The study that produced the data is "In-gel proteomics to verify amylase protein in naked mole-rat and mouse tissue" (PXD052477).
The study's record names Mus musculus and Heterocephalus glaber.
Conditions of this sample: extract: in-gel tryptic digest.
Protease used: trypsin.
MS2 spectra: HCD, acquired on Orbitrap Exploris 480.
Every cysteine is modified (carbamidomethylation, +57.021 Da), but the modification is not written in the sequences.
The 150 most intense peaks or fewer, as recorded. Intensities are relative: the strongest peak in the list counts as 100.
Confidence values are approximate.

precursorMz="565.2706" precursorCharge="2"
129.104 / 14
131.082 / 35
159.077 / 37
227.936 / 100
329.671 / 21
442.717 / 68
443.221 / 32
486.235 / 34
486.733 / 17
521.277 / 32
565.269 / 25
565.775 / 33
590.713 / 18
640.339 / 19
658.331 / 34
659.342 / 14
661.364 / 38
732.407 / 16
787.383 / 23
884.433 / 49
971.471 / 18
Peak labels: 442.717: y7 2+ | 884.433: y7 | 159.077: b2 | 131.082: a2 | 486.235: y8 2+ | 658.331: y5 | 565.775: prec 2+ isotope | 521.277: y4 | 443.221: y7 2+ isotope | 565.269: prec 2+ | 787.383: y6 | 329.671: y5 2+ | 971.471: y8 | 486.733: y8 2+ isotope | 129.104: y1-H2O
Rank 1: SASPEHTCIK
Match probability: 99%
PTMs: only the fixed ones; Molecular formula: C46H76N14O17S; Mass error: +2.9 ppm; Intensity explained: 70%; Residues whose order the peaks leave open: S1-A2, T7-K10